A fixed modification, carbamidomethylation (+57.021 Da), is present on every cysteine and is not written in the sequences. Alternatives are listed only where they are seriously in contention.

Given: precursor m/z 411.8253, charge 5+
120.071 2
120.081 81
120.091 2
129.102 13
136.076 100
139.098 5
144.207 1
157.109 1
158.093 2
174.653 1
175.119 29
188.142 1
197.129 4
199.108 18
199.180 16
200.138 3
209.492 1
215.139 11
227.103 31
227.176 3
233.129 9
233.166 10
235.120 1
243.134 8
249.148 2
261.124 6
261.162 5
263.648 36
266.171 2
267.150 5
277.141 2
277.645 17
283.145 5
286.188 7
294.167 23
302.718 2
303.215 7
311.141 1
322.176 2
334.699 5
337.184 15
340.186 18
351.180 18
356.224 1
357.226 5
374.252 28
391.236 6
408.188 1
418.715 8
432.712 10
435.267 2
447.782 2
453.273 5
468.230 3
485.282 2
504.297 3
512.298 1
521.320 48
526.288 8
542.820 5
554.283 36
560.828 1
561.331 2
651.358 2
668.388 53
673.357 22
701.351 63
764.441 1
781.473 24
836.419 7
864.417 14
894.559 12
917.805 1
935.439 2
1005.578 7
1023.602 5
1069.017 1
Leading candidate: RHPYFYAPELLFFAKR
Confidence: 99%
Molecular formula: C102H143N25O21
Calculated monoisotopic mass: 2054.0890 Da
Precursor mass error: +0.5 ppm
Backbone bonds with an ion: 13 of 15
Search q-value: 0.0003
Taxon: Homo sapiens
Stretches of unproven order: R1-H2, P3-Y4
Ion assignments:
immonium F: 120.081
immonium Y: 136.076
y1-H2O: 157.109
y1-NH3: 158.093
y1: 175.119
internal-PE-CO: 199.108
internal-LL-CO: 199.180
internal-AK: 200.138
internal-EL-CO: 215.139
internal-PE: 227.103
internal-LL: 227.176
internal-PY-CO: 233.129
internal-HP: 235.120
internal-EL: 243.134
internal-PY: 261.124
y4^2: 261.162
a2: 266.171
b2-NH3: 277.141
b4^2: 277.645
internal-YF-CO: 283.145
y2-NH3: 286.188
b2: 294.167
y2: 303.215
internal-YF: 311.141
internal-PEL-H2O: 322.176
y5^2: 334.699
internal-PEL: 340.186
b5^2: 351.180
y3-NH3: 357.226
y3: 374.252
y6^2: 391.236
b6^2: 432.712
y7^2: 447.782
internal-PELL: 453.273
b7^2: 468.230
y4-NH3: 504.297
y8^2: 512.298
y4: 521.320
a4: 526.288
b4: 554.283
y9^2: 560.828
y9^2 M+1: 561.331
y5-NH3: 651.358
y5: 668.388
a5: 673.357
b5: 701.351
y6-NH3: 764.441
y6: 781.473
a6: 836.419
b6: 864.417
y7: 894.559
y8-H2O: 1005.578
y8: 1023.602

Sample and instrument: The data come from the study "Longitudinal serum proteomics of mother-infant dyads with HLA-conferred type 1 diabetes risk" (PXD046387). Sample source (organism): Homo sapiens. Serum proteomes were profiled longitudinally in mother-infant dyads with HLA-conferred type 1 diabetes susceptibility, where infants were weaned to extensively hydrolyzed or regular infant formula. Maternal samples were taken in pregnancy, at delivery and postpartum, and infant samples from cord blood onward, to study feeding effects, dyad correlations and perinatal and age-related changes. Experimental condition: material: serum; clinical group: HLA-conferred type 1 diabetes risk. The proteins were cleaved with trypsin. How were the spectra acquired? On Q Exactive HF, using HCD.